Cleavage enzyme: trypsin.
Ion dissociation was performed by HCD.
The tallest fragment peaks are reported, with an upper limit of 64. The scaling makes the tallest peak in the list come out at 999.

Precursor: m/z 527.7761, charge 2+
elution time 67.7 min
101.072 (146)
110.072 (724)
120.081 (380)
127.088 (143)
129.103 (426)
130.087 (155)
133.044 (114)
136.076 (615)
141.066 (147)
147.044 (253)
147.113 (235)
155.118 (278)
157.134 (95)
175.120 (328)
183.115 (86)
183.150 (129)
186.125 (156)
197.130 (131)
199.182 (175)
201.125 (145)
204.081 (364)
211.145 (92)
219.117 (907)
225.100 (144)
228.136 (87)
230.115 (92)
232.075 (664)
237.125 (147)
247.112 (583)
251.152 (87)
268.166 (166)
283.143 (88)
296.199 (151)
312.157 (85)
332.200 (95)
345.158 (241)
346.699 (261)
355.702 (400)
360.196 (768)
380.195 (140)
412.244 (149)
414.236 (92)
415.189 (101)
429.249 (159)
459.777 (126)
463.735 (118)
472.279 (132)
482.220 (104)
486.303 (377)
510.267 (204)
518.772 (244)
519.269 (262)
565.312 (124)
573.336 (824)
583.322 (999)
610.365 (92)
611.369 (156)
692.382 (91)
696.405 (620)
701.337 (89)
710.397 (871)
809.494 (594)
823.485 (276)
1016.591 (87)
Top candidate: C[+57.0215]AIHSPTLR
P(correct): 0.99
Mods: carbamidomethylation on C1 | Chemical formula: C44H75N15O13S | Calculated monoisotopic mass: 1053.5389 Da | Error: -1.2 ppm | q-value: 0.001 | Specificity: one end was not made by the enzyme | Order not fixed by the main ion series: C1-A2, P6-L8
Annotation: 175.12 is y1, 486.30 is y4, 573.34 is y5, 710.40 is y6, 355.70 is y6^2, 823.49 is y7, 412.24 is y7^2, 232.08 is b2, 345.16 is b3, 482.22 is b4, 692.38 is y6-18, 346.70 is y6-18^2, 133.04 is a1, 204.08 is a2, 518.77 is prec-18^2, 519.27 is prec-17^2, 110.07 is immonium H